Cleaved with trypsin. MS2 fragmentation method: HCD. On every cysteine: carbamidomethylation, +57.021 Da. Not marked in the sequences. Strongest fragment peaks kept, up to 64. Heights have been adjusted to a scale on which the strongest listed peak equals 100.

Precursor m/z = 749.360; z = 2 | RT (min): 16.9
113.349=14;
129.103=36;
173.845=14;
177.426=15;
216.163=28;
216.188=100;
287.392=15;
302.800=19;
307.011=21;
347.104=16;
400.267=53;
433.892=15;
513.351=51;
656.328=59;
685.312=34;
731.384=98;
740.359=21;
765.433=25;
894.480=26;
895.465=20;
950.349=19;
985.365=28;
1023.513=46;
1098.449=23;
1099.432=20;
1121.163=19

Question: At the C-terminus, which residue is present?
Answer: K (lysine).

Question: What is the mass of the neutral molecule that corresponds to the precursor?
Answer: The value is 1496.705 Da, the product of (m/z − 1.00728) and 2.

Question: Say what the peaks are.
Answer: y1-18 at 129.103; b3 at 347.104; y3 at 400.267; y4 at 513.351; y10^2 at 656.328; prec-18^2 at 740.359; y6 at 765.433; y7 at 894.480; b8 at 985.365; y8 at 1023.513; b9 at 1098.449

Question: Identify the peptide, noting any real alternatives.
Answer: ADCKEEHDIPRK
ID confidence: confident

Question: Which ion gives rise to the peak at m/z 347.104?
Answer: m/z 347.104 is b3: the first 3 residues (ADC), charge 1+.

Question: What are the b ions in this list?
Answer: b3, b8 and b9.

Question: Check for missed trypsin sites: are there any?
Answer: It contains 2, located after K4 and R11.